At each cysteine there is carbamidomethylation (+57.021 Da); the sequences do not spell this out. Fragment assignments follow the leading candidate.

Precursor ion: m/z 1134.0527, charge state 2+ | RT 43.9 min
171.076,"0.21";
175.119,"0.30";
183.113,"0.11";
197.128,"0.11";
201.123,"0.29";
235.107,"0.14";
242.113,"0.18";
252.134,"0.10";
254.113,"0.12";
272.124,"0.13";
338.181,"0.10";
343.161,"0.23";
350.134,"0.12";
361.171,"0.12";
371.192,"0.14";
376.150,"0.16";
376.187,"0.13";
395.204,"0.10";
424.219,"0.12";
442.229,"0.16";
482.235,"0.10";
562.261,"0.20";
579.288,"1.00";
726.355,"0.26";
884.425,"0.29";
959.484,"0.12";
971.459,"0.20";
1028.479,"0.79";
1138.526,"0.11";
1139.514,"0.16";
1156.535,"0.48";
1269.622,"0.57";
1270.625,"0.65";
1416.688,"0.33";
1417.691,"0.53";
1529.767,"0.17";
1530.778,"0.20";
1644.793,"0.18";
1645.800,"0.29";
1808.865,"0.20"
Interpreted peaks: y1 at 175.119, y2 at 338.181, y3 at 395.204, y4 at 482.235, y5 at 579.288, y6 at 726.355, y8 at 884.425, y9 at 971.459, y10 at 1028.479, y11 at 1156.535, y12 at 1269.622, y13 at 1416.688, y14 at 1529.767, y15 at 1644.793, b2 at 201.123, y5-17 at 562.261, y11-18 at 1138.526, y11-17 at 1139.514, b2-18 at 183.113, b4-18 at 371.192, b5-18 at 442.229, int AY at 235.107, int PSG at 242.113, int AYD at 350.134, int TSTA at 361.171, int DLF at 376.187, y12 13C at 1270.625, y13 13C at 1417.691, y14 13C at 1530.778, y15 13C at 1645.800
Peptide: VTSTAYDLFLQGSGTFPSGYR
Confidence: high, 99%
Modifications: none; Monoisotopic mass: 2266.0906 Da; Mass error: +0.1 ppm; Share of listed intensity explained: 85%; Observed mass: 2266.091 Da; Residues the ladder does not order: V1-T2, S3-Y6, G14-T15

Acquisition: The enzyme used for digestion was trypsin. Which instrument and fragmentation? Q Exactive and HCD.